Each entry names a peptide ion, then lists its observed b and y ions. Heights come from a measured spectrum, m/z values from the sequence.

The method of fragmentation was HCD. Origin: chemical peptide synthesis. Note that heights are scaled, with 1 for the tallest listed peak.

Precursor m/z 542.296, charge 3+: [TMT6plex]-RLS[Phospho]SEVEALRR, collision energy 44
- 175.12 1.000 <y1>
- 193.64 0.320 <b1^2>
- 250.18 0.020 <b2^2>
- 258.17 0.210 <y4^2>
- 322.70 0.020 <y5^2>
- 372.23 0.120 <y6^2>
- 386.27 0.130 <b1>
- 441.72 0.030 <b5^2>
- 444.30 0.030 <y3>
- 480.27 0.010 <y8^2>
- 491.25 0.020 <b6^2>
- 555.77 0.020 <b7^2>
- 644.38 0.040 <y5>
- 743.45 0.020 <y6>

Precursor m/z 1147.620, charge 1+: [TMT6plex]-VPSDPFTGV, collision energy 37
- 175.11 0.010 <y2>
- 276.16 0.070 <y3>
- 329.24 1.000 <b1>
- 423.22 0.020 <y4>
- 426.29 0.030 <b2>
- 513.32 0.060 <b3>
- 520.28 0.130 <y5>
- 628.35 0.700 <b4>
- 635.30 0.010 <y6>
- 725.40 0.020 <b5>
- 819.39 0.050 <y8>
- 872.47 0.020 <b6>

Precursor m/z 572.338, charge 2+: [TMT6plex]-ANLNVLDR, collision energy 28
- 175.12 1.000 <y1>
- 290.15 0.020 <y2>
- 301.21 0.090 <b1>
- 403.23 0.020 <y3>
- 415.25 0.040 <b2>
- 502.30 0.010 <y4>
- 528.33 0.040 <b3>
- 616.34 0.020 <y5>
- 642.38 0.090 <b4>
- 729.43 0.020 <y6>
- 741.45 0.100 <b5>
- 843.47 0.040 <y7>
- 854.53 0.050 <b6>
- 969.56 0.320 <b7>

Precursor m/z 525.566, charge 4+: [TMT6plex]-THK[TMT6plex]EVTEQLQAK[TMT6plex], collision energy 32
- 288.19 0.050 <y3^2>
- 318.86 0.070 <b4^3>
- 351.89 0.080 <b5^3>
- 376.28 0.400 <y1>
- 385.57 0.080 <b6^3>
- 428.58 0.130 <b7^3>
- 447.31 0.780 <y2>
- 471.27 0.390 <b8^3>
- 477.79 0.100 <b4^2>
- 508.96 0.040 <b9^3>
- 527.33 0.340 <b5^2>
- 575.37 0.580 <y3>
- 577.85 0.210 <b6^2>
- 642.37 0.560 <b7^2>
- 688.46 0.100 <y4>
- 706.40 1.000 <b8^2>
- 762.94 0.240 <b9^2>

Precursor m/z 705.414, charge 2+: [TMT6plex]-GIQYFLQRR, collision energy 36
- 175.12 1.000 <y1>
- 287.19 0.140 <b1>
- 331.22 0.020 <y2>
- 400.28 0.150 <b2>
- 459.28 0.010 <y3>
- 505.78 0.010 <y7^2>
- 528.33 0.210 <b3>
- 572.36 0.020 <y4>
- 618.36 0.150 <b8^2>
- 691.40 0.220 <b4>
- 719.43 0.020 <y5>
- 838.47 0.280 <b5>
- 882.49 0.030 <y6>
- 951.55 0.220 <b6>
- 1010.55 0.030 <y7>
- 1079.61 0.200 <b7>
- 1123.64 0.020 <y8>
- 1235.71 0.420 <b8>

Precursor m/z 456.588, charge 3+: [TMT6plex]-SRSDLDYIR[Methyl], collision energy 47
- 189.13 1.000 <y1>
- 237.16 0.250 <b2^2>
- 280.67 0.060 <b3^2>
- 302.22 0.110 <y2>
- 317.20 0.120 <b1>
- 338.18 0.720 <b4^2>
- 394.73 0.060 <b5^2>
- 452.24 0.600 <b6^2>
- 465.28 0.440 <y3>
- 473.30 0.020 <b2>
- 533.77 0.010 <b7^2>
- 560.34 0.010 <b3>
- 580.31 0.210 <y4>
- 675.36 0.060 <b4>
- 693.39 0.130 <y5>
- 788.45 0.010 <b5>
- 808.42 0.040 <y6>
- 895.45 0.040 <y7>
- 903.47 0.060 <b6>

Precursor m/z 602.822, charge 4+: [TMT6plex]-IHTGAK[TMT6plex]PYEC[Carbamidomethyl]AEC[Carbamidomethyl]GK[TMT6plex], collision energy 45
- 240.66 0.160 <b2^2>
- 291.18 0.110 <b3^2>
- 319.69 0.250 <b4^2>
- 343.25 0.570 <b1>
- 355.21 0.110 <b5^2>
- 356.23 0.290 <b6^3>
- 376.28 0.360 <y1>
- 388.58 0.050 <b7^3>
- 433.30 1.000 <y2>
- 442.94 0.020 <b8^3>
- 480.31 0.370 <b2>
- 485.95 0.010 <b9^3>
- 533.84 0.820 <b6^2>
- 539.29 0.010 <b10^3>
- 581.36 0.080 <b3>
- 582.37 0.040 <b7^2>
- 593.33 0.660 <y3>
- 638.38 0.100 <b4>
- 663.90 0.080 <b8^2>
- 709.42 0.130 <b5>
- 722.37 0.220 <y4>
- 728.42 0.120 <b9^2>
- 793.41 0.080 <y5>
- 808.44 0.020 <b10^2>
- 953.44 0.020 <y6>

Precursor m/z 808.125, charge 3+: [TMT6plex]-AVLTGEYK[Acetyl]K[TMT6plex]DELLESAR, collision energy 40
- 175.12 0.580 <y1>
- 246.16 0.110 <y2>
- 301.21 1.000 <b1>
- 333.19 0.510 <y3>
- 400.28 0.800 <b2>
- 462.23 0.110 <y4>
- 513.36 0.470 <b3>
- 575.31 0.100 <y5>
- 614.41 0.270 <b4>
- 671.43 0.160 <b5>
- 688.40 0.250 <y6>
- 730.42 0.100 <y10^2>
- 745.95 0.100 <b9^2>
- 800.47 0.380 <b6>
- 803.47 0.250 <b10^2>
- 811.95 0.090 <y11^2>
- 817.44 0.640 <y7>
- 867.99 0.260 <b11^2>
- 876.47 0.080 <y12^2>
- 904.98 0.100 <y13^2>
- 924.53 0.110 <b12^2>
- 932.47 0.170 <y8>
- 955.51 0.080 <y14^2>
- 963.53 0.160 <b7>
- 981.07 0.060 <b13^2>
- 1133.64 0.330 <b8>
- 1289.73 0.080 <y9>

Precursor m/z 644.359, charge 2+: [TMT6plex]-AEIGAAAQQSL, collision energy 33
- 132.10 0.100 <y1>
- 219.13 0.170 <y2>
- 301.21 0.030 <b1>
- 347.19 0.100 <y3>
- 430.25 0.100 <b2>
- 475.25 0.020 <y4>
- 543.33 0.130 <b3>
- 600.36 0.180 <b4>
- 671.39 0.710 <b5>
- 742.43 1.000 <b6>
- 813.47 0.740 <b7>
- 941.53 0.420 <b8>
- 1069.58 0.060 <b9>

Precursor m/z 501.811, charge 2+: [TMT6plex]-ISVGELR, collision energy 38
- 175.12 0.480 <y1>
- 288.20 1.000 <y2>
- 343.25 0.200 <b1>
- 430.29 0.120 <b2>
- 474.27 0.030 <y4>
- 529.35 0.100 <b3>
- 573.34 0.030 <y5>
- 586.38 0.170 <b4>
- 660.37 0.150 <y6>
- 715.42 0.440 <b5>
- 828.50 0.060 <b6>